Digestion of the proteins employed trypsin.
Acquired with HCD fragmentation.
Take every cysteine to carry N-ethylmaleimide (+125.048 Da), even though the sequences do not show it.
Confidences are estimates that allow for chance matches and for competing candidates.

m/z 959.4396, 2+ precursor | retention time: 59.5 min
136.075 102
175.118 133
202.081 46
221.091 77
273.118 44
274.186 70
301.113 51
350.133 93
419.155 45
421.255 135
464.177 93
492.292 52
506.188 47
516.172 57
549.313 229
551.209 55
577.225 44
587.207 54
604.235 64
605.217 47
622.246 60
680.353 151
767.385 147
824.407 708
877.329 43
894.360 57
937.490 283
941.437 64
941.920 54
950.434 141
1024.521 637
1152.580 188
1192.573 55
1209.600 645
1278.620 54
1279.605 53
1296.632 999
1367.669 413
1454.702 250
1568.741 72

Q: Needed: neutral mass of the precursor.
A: It is 1916.865 Da, since (m/z − 1.00728) × 2 gives that value.

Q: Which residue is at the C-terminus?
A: Arginine, R.

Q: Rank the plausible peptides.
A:
- YGENSASGQSLGSMGAFVR: secure

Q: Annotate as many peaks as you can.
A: y1 at 175.118 | y2 at 274.186 | y3 at 421.255 | y4 at 492.292 | y5 at 549.313 | y6 at 680.353 | y7 at 767.385 | y8 at 824.407 | y9 at 937.490 | y10 at 1024.521 | y11 at 1152.580 | y12 at 1209.600 | y13 at 1296.632 | y14 at 1367.669 | y15 at 1454.702 | y16 at 1568.741 | b2 at 221.091 | b3 at 350.133 | b4 at 464.177 | b5 at 551.209 | b6 at 622.246 | b9 at 894.360 | y12-NH3 at 1192.573 | y13-H2O at 1278.620 | y13-NH3 at 1279.605 | b6-H2O at 604.235 | b6-NH3 at 605.217 | b9-NH3 at 877.329 | prec-H2O++ at 950.434 | internal NS at 202.081 | internal NSA at 273.118 | internal GEN at 301.113 | immonium Y at 136.075

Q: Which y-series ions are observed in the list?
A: y1, y2, y3, y4, y5, y6, y7, y8, y9, y10, y11, y12, y13, y14, y15 and y16.

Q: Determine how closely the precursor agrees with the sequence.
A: From the calculated m/z, 959.4416, an error of -2.1 ppm follows.

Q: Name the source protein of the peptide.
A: RHTO0S24e01596g1_1 (RHTO0S_24e01596g, A0A061BGW2, Rhodotorula toruloides), residues 1896 to 1914 (other genes whose proteins hold it: 2).

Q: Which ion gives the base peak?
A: At m/z 1296.632 the ion is y13, which denotes the last 13 residues (SGQSLGSMGAFVR), charge 1+.